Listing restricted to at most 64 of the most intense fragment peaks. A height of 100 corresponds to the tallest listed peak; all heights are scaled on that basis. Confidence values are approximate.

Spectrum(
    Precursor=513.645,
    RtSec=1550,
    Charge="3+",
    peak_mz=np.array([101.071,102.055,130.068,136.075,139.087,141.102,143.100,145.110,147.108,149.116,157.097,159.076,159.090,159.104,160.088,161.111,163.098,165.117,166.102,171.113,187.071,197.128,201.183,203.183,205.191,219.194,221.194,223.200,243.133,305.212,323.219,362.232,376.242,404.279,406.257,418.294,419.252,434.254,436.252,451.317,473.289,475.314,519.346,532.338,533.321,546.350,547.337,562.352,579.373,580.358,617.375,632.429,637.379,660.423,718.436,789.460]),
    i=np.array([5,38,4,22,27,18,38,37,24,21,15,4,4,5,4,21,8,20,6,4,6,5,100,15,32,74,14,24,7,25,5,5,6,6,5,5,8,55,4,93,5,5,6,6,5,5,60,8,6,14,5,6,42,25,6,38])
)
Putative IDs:
* [iTRAQ8plex]-ELLELGEK[iTRAQ8plex] (0.99)
Mods: an iTRAQ 8-plex tag on the N-terminus and an iTRAQ 8-plex tag on K8 | Theoretical neutral mass: 1537.9177 Da | Cleavages seen: 7 of 7 | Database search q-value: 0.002 | Source protein: Fumarylacetoacetate hydrolase domain containing 2A (A0A3Q1FR34) | Organism: Acanthochromis polyacanthus | Measured neutral mass: 1537.913 Da
Fragment assignments:
mz,ion
451.317,y1
580.358,y2
637.379,y3
434.254,b1
547.337,b2
660.423,b3
789.460,b4
562.352,y2-H2O
406.257,a1
519.346,a2
632.429,a3
102.055,imm(E)
305.212,whole tag

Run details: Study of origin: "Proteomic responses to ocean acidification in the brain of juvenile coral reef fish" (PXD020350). The sample analysed here came from Acanthochromis polyacanthus. The study examines how elevated CO2 (short-term, long-term developmental and inter-generational exposure) affects the brain proteome of 5-week-old juvenile spiny damselfish whose parents were either behaviourally sensitive or tolerant to elevated CO2. Pools of three brains per treatment and parental phenotype were labelled with iTRAQ 8-plex, giving two experiments (two family lines) each mixing four CO2 treatments for two parental phenotypes. Digestion enzyme: trypsin. Spectrometer: Q Exactive HF.